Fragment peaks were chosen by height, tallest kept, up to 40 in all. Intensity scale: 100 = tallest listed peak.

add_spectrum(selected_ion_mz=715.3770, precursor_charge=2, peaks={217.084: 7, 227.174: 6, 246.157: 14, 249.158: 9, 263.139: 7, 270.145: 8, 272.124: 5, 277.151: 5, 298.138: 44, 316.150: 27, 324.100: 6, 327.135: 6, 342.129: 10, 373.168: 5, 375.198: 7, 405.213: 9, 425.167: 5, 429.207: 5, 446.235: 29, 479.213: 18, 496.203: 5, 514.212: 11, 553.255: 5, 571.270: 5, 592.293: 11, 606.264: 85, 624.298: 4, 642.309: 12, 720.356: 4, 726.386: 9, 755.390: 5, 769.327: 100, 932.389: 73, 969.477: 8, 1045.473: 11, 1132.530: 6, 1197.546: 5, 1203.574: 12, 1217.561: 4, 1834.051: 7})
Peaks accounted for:
726.386 y6
969.477 y8 +NE
1132.530 y9 +Y
1203.574 y10 +A
227.174 b2 +LI
Best hit: LIAYNEGSFFIR, good, 90%
Mods: none; Chemical formula: C68H100N16O18; Calculated monoisotopic mass: 1428.7402 Da; Mass error: -0.5 ppm; Intensity explained: 7%; Cleavages seen: 4 of 11; Residues the ladder does not order: N5-E6, G7-R12

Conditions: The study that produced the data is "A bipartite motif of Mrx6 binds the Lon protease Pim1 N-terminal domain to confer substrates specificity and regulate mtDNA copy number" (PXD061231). This sample is of Saccharomyces cerevisiae origin. Recorded for this sample: material: mitochondria. Enzymatic digestion was performed using trypsin. Measured on impact II. Fragments with a clear isotope pattern were recalculated as singly charged ions.